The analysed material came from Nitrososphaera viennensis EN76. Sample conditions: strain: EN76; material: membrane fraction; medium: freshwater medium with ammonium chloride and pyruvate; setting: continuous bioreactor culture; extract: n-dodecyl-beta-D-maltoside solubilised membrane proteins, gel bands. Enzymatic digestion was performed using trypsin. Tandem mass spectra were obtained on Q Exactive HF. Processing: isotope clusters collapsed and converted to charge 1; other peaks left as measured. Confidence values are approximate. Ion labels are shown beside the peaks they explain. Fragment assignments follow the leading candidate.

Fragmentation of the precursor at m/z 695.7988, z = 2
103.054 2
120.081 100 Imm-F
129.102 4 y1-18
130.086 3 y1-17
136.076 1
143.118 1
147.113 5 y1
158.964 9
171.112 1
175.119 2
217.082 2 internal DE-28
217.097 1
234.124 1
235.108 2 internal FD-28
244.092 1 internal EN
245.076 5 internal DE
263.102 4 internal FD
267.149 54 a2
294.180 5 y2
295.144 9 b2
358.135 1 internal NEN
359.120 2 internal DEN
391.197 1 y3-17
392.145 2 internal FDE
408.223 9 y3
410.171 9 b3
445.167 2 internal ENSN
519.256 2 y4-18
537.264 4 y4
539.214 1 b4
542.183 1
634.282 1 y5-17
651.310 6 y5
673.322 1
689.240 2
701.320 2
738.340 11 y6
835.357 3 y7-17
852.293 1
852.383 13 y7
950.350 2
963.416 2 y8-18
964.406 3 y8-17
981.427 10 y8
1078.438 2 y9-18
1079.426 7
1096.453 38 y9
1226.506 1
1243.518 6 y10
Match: FFDENSNENFK
Posterior probability: 99%
Alternative assignments: none
Formula: C62H83N15O22 | Theoretical neutral mass: 1389.5837 Da | Precursor error: -0.5 ppm | Explained intensity: 90% | Measured neutral mass: 1389.583 Da | Residues the ladder does not order: none